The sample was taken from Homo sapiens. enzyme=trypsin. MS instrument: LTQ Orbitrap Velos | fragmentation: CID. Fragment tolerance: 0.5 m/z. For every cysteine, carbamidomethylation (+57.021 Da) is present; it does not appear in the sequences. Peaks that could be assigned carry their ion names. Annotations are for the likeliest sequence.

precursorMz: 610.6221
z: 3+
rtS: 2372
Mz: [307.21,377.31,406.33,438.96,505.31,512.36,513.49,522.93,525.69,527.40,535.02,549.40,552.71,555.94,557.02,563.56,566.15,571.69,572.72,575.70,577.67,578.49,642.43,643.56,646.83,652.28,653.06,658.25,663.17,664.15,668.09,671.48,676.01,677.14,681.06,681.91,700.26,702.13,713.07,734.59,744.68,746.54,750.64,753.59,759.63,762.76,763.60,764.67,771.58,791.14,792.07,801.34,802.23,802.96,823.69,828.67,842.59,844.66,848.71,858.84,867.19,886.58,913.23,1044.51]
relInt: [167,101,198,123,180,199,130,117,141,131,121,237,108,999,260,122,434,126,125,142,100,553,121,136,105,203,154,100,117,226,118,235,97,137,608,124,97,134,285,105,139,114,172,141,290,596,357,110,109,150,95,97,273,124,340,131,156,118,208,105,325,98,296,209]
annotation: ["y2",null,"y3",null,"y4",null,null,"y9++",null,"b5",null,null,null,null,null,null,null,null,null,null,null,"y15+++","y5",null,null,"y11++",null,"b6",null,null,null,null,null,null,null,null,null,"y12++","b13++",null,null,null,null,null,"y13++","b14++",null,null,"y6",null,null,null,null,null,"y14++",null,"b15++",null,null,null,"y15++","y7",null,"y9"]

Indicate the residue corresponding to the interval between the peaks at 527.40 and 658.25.
Spacing 130.85 -> methionine (M), residue mass 131.04.

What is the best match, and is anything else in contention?
PSKDVMQGTDEHVVCK, secure, 99%

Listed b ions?
b5, b6, b13, b14 and b15.

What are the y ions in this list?
y2, y3, y4, y5, y6, y7, y9, y11, y12, y13, y14 and y15.